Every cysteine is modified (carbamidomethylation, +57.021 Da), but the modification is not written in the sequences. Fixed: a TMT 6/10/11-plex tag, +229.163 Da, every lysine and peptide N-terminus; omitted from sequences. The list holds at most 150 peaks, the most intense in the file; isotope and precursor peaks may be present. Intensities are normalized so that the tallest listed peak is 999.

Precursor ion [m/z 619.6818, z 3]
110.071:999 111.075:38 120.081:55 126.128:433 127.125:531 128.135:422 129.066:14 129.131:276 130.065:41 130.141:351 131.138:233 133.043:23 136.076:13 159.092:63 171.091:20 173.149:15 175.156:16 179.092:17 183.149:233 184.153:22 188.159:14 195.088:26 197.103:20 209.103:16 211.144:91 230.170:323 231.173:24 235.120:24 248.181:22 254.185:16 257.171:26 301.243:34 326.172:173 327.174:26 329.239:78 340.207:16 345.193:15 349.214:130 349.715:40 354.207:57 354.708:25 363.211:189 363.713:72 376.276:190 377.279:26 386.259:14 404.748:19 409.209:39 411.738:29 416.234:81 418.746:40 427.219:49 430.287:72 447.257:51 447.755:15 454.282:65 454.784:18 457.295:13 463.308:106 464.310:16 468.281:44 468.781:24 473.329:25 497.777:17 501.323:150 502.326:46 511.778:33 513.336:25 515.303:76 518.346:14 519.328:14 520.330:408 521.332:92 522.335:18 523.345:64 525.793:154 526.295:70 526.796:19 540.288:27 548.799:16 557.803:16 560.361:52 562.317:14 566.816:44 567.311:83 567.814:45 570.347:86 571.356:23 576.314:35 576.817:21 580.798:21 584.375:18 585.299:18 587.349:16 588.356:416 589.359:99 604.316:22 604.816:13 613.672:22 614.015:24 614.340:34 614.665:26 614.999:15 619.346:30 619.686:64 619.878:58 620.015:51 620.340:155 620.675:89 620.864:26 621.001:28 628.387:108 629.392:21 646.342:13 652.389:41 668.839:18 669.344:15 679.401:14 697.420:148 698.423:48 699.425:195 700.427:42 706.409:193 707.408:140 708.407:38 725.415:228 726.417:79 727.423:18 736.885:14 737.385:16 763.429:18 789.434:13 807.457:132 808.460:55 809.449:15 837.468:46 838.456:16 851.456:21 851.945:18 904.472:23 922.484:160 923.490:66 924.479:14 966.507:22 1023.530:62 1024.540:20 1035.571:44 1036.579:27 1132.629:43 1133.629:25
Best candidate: VTASHPLDTWGSK
Assignment confidence: 0.99
Also possible: none found
Modified residues: only the fixed ones
Mass error: +2.0 ppm
Matched intensity: 76%
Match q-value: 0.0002
Measured neutral mass: 1856.024 Da
Order not shown by the fragments: none
Fragment matches: 376.276 [y1] | 463.308 [y2] | 520.330 [y3] | 706.409 [y4] | 807.457 [y5] | 922.484 [y6] | 1035.571 [y7] | 1132.629 [y8] | 566.816 [y8^2] | 329.239 [b1] | 430.287 [b2] | 501.323 [b3] | 588.356 [b4] | 725.415 [b5] | 363.211 [b5^2] | 411.738 [b6^2] | 468.281 [b7^2] | 525.793 [b8^2] | 576.314 [b9^2] | 345.193 [y4-17^2] | 904.472 [y6-18] | 557.803 [y8-18^2] | 570.347 [b4-18] | 354.207 [b5-18^2] | 567.311 [b9-18^2] | 301.243 [a1] | 473.329 [a3] | 560.361 [a4] | 697.420 [a5] | 613.672 [precursor-18^3] | 183.149 [PL-28 internal] | 211.144 [PL internal] | 235.120 [HP internal] | 326.172 [PLD internal] | 427.219 [PLDT internal] | 110.071 [immonium H] | 159.092 [immonium W] | 230.170 [cleaved tag] | 126.128 [reporter ion] | 127.125 [reporter ion] | 128.135 [reporter ion] | 129.131 [reporter ion] | 130.141 [reporter ion] | 131.138 [reporter ion] | 111.075 [immonium H isotope] | 184.153 [PL-28 internal isotope] | 231.173 [cleaved tag isotope] | 327.174 [PLD internal isotope] | 354.708 [b5-18^2 isotope] | 363.713 [b5^2 isotope] | 377.279 [y1 isotope] | 464.310 [y2 isotope] | 468.781 [b7^2 isotope] | 502.326 [b3 isotope] | 521.332 [y3 isotope] | 522.335 [y3 2nd isotope] | 526.295 [b8^2 isotope] | 526.796 [b8^2 2nd isotope] | 567.814 [b9-18^2 isotope] | 576.817 [b9^2 isotope] | 589.359 [b4 isotope] | 698.423 [a5 isotope] | 707.408 [y4 isotope] | 708.407 [y4 2nd isotope] | 726.417 [b5 isotope] | 727.423 [b5 2nd isotope] | 808.460 [y5 isotope] | 923.490 [y6 isotope] | 1036.579 [y7 isotope] | 1133.629 [y8 isotope]
Looks chimeric with: ADVLAHGEGQEFK, charge 3, m/z 620.34; its peaks: 416.234 [b2] | 515.303 [b3] | 523.345 [y2] | 628.387 [b4] | 652.389 [y3] | 699.425 [b5] | 837.468 [y5] | 966.507 [y6] | 1023.530 [y7]

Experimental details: The sample was prepared from Canis lupus. Conditions of this sample: material: serum. The digesting enzyme was trypsin. The peptides were measured on Q Exactive.